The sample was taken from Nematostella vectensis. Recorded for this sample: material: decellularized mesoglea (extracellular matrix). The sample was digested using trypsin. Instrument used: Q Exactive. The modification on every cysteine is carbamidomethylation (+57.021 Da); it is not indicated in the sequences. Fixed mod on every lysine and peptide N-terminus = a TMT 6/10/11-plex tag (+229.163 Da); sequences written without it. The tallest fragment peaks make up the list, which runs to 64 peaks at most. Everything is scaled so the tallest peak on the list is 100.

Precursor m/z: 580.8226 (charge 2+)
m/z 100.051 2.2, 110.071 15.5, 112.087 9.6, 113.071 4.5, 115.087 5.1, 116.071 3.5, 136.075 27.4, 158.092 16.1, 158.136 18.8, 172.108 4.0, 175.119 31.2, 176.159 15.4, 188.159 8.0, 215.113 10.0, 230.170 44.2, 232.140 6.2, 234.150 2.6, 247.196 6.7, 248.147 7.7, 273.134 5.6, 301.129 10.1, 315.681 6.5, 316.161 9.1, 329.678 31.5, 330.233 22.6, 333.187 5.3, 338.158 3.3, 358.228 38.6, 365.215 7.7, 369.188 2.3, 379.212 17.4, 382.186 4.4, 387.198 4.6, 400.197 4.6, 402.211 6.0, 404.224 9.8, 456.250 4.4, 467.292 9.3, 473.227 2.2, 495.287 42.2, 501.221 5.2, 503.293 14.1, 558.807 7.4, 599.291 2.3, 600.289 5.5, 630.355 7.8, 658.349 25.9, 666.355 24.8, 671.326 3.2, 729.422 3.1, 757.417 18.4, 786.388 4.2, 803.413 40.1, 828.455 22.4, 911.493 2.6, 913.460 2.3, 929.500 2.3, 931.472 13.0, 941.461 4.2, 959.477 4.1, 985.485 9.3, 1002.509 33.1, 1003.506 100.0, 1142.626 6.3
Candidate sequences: {"QHYVATGR": "99%"}
Mods: only the fixed ones
Monoisotopic mass: 1159.6301 Da
Cleavages seen: 7 of 7
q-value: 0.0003
Protein match: Perl (perl, A0A0F6QLW1)
Protein positions: 1455-1462
Taxon: Nematostella vectensis
Assignments:
m/z 100.051 2.2 ?, 110.071 15.5 imm(H), 112.087 9.6 imm(R-NH3), 113.071 4.5 ?, 115.087 5.1 ?, 116.071 3.5 ?, 136.075 27.4 imm(Y), 158.092 16.1 y1-NH3, 158.136 18.8 ?, 172.108 4.0 ?, 175.119 31.2 y1, 176.159 15.4 ?, 188.159 8.0 ?, 215.113 10.0 y2-NH3, 230.170 44.2 cleaved tag, 232.140 6.2 y2, 234.150 2.6 ?, 247.196 6.7 ?, 248.147 7.7 ?, 273.134 5.6 int(HY-CO), 301.129 10.1 int(HY), 315.681 6.5 ?, 316.161 9.1 y3-NH3, 329.678 31.5 ?, 330.233 22.6 a1, 333.187 5.3 y3, 338.158 3.3 ?, 358.228 38.6 b1, 365.215 7.7 ?, 369.188 2.3 ?, 379.212 17.4 b4²⁺, 382.186 4.4 ?, 387.198 4.6 y4-NH3, 400.197 4.6 int(HYV), 402.211 6.0 y7²⁺, 404.224 9.8 y4, 456.250 4.4 b6-H2O²⁺, 467.292 9.3 a2, 473.227 2.2 ?, 495.287 42.2 b2, 501.221 5.2 ?, 503.293 14.1 y5, 558.807 7.4 ?, 599.291 2.3 ?, 600.289 5.5 ?, 630.355 7.8 a3, 658.349 25.9 b3, 666.355 24.8 y6, 671.326 3.2 ?, 729.422 3.1 a4, 757.417 18.4 b4, 786.388 4.2 y7-NH3, 803.413 40.1 y7, 828.455 22.4 b5, 911.493 2.6 b6-H2O, 913.460 2.3 ?, 929.500 2.3 b6, 931.472 13.0 ?, 941.461 4.2 ?, 959.477 4.1 ?, 985.485 9.3 ?, 1002.509 33.1 ?, 1003.506 100.0 ?, 1142.626 6.3 ?